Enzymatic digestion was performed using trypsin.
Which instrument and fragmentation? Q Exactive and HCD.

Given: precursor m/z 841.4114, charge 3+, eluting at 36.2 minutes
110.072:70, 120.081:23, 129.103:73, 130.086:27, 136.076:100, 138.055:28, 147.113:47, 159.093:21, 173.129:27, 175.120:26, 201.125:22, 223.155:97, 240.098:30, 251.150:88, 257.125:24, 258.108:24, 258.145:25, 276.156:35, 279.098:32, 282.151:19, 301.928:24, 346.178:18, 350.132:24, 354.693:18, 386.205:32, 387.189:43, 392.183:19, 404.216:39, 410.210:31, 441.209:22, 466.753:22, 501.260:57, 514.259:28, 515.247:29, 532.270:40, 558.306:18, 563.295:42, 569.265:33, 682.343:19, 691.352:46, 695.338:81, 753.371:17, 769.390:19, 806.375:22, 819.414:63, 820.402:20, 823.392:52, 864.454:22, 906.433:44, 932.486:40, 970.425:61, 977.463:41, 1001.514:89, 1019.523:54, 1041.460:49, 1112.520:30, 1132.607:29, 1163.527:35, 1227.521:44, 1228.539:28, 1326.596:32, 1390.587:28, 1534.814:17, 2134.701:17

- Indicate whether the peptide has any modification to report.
  Yes. To report: oxidation on M15.

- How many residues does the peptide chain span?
  21 residues in total.

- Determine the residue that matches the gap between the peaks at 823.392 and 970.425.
  The gap comes to 147.033. The residue that fits is methionine (M) with oxidation, residue mass 147.035.

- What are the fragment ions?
  147.113 y1; 276.156 y2; 404.216 y3; 532.270 y4; 695.338 y5; 823.392 y6; 970.425 y7; 1041.460 y8; 1112.520 y9; 1227.521 y10; 1390.587 y11; 251.150 b2; 563.295 b5; 282.151 b5^2; 691.352 b6; 346.178 b6^2; 819.414 b7; 410.210 b7^2; 932.486 b8; 466.753 b8^2; 1019.523 b9; 1132.607 b10; 129.103 y1-H2O; 130.086 y1-NH3; 258.145 y2-H2O; 386.205 y3-H2O; 387.189 y3-NH3; 514.259 y4-H2O; 515.247 y4-NH3; 806.375 y6-NH3; 906.433 y7-CH4SO; 977.463 y8-CH4SO; 1163.527 y10-CH4SO; 1326.596 y11-CH4SO; 1001.514 b9-H2O; 501.260 b9-H2O^2; 558.306 b10-NH3^2; 223.155 a2; 173.129 internal-LS-CO; 201.125 internal-LS; 240.098 internal-QE-H2O; 257.125 internal-QQ; 258.108 internal-QE; 279.098 internal-YD; 350.132 internal-YDA; 392.183 internal-IYD; 441.209 internal-PSQQ; 569.265 internal-PSQQQ; 110.072 imm(H); 136.076 imm(Y)

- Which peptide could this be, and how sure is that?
  HIPSQQQLSIYDAAM(ox)QYQQEK
Posterior probability: 0.99
Competing matches: none in contention